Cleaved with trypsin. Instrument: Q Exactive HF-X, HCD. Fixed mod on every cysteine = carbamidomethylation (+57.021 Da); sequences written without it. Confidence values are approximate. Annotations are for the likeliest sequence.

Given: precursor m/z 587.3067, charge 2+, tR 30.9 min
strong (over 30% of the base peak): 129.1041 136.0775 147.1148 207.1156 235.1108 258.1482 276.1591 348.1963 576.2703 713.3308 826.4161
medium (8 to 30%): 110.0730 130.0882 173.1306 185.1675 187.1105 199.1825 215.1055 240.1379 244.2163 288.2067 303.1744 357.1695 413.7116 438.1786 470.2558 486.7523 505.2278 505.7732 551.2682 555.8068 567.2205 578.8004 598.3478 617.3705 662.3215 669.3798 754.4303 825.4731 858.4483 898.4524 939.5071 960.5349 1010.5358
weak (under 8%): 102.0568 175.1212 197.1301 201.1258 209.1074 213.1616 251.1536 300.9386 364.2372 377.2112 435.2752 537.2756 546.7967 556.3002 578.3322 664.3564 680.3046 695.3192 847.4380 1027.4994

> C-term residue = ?
K, that is, lysine.

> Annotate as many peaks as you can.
{"102.0568": "immonium E", "110.0730": "immonium H", "129.1041": "y_1-H2O", "130.0882": "y_1-NH3", "136.0775": "immonium Y", "147.1148": "y_1", "207.1156": "a_2", "209.1074": "int. HA", "235.1108": "b_2", "251.1536": "int. IH", "258.1482": "y_2-H2O", "276.1591": "y_2", "348.1963": "b_3", "357.1695": "y_6++", "364.2372": "int. IIH", "413.7116": "y_7++", "435.2752": "int. AIIH", "438.1786": "int. HAND", "470.2558": "y_8++", "505.2278": "y_4", "505.7732": "y_9++", "576.2703": "y_5", "598.3478": "b_5", "669.3798": "b_6", "695.3192": "y_6-H2O", "713.3308": "y_6", "826.4161": "y_7", "898.4524": "b_8", "939.5071": "y_8", "1010.5358": "y_9", "1027.4994": "b_9"}

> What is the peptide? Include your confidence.
YAIIHANDEK [0.99]

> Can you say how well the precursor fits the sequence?
The calculated value is m/z 587.2986, and the resulting error is +13.8 ppm.

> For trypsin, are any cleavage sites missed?
Missed sites: 0.

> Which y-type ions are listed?
y1, y2, y4, y5, y6, y7, y8 and y9.